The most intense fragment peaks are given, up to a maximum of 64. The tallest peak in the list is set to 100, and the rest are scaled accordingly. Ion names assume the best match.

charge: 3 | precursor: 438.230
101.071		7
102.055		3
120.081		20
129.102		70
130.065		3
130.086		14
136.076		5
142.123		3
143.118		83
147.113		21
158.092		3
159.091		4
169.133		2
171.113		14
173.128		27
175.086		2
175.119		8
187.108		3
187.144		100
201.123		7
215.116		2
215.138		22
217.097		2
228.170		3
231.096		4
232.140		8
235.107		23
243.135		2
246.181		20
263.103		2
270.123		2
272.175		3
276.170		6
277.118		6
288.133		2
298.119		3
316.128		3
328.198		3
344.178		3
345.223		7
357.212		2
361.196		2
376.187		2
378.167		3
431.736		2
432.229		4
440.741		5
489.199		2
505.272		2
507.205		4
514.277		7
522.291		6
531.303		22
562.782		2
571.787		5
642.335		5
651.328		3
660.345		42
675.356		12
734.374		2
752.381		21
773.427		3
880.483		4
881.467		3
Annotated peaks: 102.055 imm(E) | 120.081 imm(F) | 129.102 y1-18 | 130.086 y1-17 | 143.118 a2 | 147.113 y1 | 171.113 b2 | 228.170 y2-18 | 246.181 y2 | 357.212 y3-18 | 376.187 int. FEV | 378.167 int. TEF | 431.736 y7-18^2 | 432.229 p-18^3 | 440.741 y7^2 | 507.205 int. TEFE | 514.277 y8^2 | 522.291 y4 | 562.782 y9-18^2 | 571.787 y9^2 | 651.328 y5 | 734.374 y6-18 | 752.381 y6 | 880.483 y7
Putative peptide: AVDFKTEFEVK (99%)
Modified residues: none; Molecular formula: C61H93N13O19; Theoretical neutral mass: 1311.6711 Da; Matched intensity: 47%; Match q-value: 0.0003; Source protein: Scavenger receptor cysteine-rich type 1 protein M130 isoform X1 (LOC106570622, A0A1S3M5V7); Organism: Salmo salar; Order taken from the database: A1-V2, F8-E9

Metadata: The sample material stems from Salmo salar. Conditions of this sample: material: blood serum. Protease for the digest: trypsin. Setup: Q Exactive, HCD.